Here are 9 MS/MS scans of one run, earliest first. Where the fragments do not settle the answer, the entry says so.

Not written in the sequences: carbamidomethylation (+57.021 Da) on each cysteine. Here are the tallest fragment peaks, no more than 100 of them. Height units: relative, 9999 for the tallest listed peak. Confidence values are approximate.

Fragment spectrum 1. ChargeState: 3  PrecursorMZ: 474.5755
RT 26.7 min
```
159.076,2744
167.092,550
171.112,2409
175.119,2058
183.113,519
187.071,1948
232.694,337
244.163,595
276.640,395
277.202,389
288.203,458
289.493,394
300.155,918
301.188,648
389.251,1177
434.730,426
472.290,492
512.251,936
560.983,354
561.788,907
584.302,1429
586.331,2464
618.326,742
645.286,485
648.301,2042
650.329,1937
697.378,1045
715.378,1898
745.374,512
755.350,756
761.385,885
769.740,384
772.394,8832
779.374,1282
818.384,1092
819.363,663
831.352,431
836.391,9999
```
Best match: no peptide assigned
Observed mass: 1420.705 Da
Part of the spectrum fits: IGENM(+15.99)TIR (2+), giving b2 171.112, y1 175.119, y2 288.203, b3 300.155, y3 389.251, y5 650.329, y6 779.374, y7 836.391

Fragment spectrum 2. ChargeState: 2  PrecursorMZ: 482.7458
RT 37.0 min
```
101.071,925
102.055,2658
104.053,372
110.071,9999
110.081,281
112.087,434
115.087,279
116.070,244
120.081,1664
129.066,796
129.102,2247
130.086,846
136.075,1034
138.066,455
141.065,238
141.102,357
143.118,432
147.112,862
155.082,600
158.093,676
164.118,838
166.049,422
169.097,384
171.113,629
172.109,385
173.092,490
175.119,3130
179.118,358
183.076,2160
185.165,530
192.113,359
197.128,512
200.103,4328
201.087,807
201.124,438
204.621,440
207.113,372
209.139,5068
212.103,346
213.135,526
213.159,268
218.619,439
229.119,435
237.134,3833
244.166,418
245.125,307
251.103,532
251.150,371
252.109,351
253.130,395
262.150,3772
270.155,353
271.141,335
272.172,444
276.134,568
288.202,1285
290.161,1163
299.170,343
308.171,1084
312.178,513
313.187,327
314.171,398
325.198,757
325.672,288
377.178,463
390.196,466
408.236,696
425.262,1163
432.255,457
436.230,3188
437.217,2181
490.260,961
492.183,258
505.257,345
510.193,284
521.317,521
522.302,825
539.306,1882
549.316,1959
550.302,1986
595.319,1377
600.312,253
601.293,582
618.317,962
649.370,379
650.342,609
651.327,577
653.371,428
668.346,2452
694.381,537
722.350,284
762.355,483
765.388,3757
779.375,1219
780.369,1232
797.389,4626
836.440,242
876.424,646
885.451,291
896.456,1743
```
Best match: AQFQLDSR
Probability correct: 0.98
Precursor mass error: -0.4 ppm; Backbone bonds with an ion: 6 of 7; Observed mass: 963.477 Da; Stretches of unproven order: A1-Q2
Ions assigned: Q immonium 101.071, R-NH3 immonium 112.087, F immonium 120.081, y1-NH3 158.093, a2 172.109, y1 175.119, b2-NH3 183.076, b2 200.103, y2-NH3 245.125, y2 262.150, y3 377.178, y4 490.260, y5-H2O 600.312, y5-NH3 601.293, y5 618.317, y6 765.388, y7-NH3 876.424
Apparently also in the isolation window: HVAQLVEENHLR (3+), giving b2 237.134, y2 288.202, b3 308.171, y3 425.262, b4 436.230, y4 539.306, b5 549.316, y5 668.346, y6 797.389, y7 896.456

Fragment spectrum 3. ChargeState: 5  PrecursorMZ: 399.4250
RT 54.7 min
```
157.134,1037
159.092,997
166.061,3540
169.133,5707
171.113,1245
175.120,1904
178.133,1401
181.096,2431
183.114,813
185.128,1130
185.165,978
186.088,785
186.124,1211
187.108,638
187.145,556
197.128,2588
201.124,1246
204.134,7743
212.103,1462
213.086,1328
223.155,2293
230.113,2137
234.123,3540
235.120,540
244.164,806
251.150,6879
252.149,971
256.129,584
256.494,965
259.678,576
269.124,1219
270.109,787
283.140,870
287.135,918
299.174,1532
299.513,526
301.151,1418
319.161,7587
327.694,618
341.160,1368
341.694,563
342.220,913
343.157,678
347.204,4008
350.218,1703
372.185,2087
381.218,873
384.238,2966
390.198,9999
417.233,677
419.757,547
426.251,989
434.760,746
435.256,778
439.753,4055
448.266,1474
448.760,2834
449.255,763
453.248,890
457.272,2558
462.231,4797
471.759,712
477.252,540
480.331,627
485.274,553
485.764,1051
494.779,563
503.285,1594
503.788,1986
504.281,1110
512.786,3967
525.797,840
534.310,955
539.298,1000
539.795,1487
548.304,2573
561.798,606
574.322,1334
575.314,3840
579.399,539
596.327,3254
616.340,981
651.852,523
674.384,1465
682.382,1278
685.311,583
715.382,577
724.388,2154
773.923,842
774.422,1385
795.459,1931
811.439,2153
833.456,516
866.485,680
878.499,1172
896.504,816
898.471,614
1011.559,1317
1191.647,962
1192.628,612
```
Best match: no reliable match
Observed mass: 1992.089 Da

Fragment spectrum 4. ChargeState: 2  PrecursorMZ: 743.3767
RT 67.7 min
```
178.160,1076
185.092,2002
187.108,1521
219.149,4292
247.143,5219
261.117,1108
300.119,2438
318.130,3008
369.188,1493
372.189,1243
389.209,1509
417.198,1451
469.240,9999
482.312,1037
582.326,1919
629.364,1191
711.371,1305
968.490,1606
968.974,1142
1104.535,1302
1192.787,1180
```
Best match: unidentified
Observed mass: 1484.739 Da

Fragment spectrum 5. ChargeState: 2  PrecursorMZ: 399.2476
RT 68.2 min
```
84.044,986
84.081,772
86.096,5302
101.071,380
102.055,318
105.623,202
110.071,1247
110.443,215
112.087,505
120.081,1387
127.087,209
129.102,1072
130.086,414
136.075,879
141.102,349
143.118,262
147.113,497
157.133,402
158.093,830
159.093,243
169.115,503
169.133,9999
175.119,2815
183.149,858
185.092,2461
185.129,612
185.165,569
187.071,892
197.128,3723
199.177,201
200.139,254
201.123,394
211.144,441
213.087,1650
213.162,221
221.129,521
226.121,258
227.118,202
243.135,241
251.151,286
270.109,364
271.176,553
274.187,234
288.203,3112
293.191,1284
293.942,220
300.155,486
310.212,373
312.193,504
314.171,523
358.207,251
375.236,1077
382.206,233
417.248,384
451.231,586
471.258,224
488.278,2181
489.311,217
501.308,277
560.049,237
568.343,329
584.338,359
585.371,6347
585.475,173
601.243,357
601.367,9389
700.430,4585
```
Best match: not identified
Observed mass: 796.481 Da

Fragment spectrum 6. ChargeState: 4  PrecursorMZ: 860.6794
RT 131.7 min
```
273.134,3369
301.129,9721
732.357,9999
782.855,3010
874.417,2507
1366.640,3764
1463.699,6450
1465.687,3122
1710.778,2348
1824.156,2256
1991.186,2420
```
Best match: HYPEEKPSPEIGEALSVLPPDTDLVMVEGYK
Probability correct: 0.60
Observed mass: 3438.688 Da
Ions assigned: a2 273.134, b2 301.129, y13^2 732.357, b14^2 782.855, b16-NH3^2 874.417, y12 1366.640, y13 1463.699

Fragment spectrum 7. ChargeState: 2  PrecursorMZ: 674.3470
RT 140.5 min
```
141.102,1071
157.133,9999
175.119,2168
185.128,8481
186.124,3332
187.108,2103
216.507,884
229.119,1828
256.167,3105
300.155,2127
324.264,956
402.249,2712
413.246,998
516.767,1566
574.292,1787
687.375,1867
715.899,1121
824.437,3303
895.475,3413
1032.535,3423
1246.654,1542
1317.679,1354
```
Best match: unknown
Observed mass: 1346.679 Da

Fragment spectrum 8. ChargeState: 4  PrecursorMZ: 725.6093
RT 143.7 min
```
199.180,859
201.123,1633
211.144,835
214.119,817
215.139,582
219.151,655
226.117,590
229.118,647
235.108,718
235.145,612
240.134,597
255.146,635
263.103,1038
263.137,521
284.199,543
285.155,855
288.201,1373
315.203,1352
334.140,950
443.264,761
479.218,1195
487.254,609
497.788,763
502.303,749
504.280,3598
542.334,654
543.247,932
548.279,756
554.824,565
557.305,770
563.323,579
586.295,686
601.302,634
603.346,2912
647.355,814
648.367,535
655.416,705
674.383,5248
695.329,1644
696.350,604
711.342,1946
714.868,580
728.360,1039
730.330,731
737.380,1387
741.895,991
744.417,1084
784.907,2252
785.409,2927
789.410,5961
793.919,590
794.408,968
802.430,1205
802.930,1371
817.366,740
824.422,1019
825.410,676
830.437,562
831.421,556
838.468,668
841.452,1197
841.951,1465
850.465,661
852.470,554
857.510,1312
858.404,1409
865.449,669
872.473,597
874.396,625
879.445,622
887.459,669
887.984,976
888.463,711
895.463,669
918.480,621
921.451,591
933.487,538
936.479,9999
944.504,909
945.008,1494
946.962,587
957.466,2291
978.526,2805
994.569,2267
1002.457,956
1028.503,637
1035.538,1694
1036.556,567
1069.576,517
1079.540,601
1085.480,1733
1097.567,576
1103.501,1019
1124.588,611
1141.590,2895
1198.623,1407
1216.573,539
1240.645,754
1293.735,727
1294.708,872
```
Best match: unassigned
Observed mass: 2898.408 Da
Part of the spectrum fits: VRTDEESGQTIISGMGELHLEILVDR (4+), giving b7 817.366, y7 857.510, b8 874.396, y8 994.569, b10 1103.501, b11 1216.573

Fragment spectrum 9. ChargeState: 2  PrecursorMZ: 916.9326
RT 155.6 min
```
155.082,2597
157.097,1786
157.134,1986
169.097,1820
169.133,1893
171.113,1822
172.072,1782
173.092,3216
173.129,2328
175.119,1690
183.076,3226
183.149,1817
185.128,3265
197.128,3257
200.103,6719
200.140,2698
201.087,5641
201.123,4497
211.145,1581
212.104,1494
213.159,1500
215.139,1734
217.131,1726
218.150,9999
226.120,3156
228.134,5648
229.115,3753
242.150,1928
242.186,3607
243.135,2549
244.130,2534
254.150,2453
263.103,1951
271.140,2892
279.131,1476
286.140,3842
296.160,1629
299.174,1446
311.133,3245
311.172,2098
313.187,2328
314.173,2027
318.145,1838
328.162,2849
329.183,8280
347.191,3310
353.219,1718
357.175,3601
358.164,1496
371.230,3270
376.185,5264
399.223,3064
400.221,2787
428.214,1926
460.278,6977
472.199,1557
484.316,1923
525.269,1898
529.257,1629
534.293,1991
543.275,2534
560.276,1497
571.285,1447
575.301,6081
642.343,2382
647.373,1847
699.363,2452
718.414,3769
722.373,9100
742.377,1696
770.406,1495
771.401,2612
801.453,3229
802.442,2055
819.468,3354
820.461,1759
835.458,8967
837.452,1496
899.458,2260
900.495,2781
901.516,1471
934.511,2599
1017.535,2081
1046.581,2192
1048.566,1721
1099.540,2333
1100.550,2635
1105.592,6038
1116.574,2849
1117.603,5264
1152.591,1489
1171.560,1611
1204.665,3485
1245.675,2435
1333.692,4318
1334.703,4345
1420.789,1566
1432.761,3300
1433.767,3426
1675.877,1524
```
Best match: no reliable match
Observed mass: 1831.851 Da
Part of the spectrum fits: LKEIYATVQAQLAEAGVEADKVEVGNVLFDLEAK (4+), giving y2 218.150, b2 242.186, y3 347.191, b3 371.230, y4 460.278, b4 484.316, y5 575.301, b5 647.373, b6 718.414, y6 722.373, y7 835.458, b9 1046.581, y9 1048.566, y10 1105.592, y11 1204.665, y12 1333.692, y13 1432.761

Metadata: The analysed material came from Cupriavidus metallidurans CH34. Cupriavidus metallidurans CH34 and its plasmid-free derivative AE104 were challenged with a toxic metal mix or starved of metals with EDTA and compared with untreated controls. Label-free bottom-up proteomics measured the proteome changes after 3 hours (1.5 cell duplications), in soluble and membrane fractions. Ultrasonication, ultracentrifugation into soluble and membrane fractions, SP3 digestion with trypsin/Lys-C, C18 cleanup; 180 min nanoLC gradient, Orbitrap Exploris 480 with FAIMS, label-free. Sample conditions: medium: Tris-buffered mineral salt medium with sodium gluconate. Protease used: trypsin. Instrument: Orbitrap Exploris 480 (fragmentation by HCD).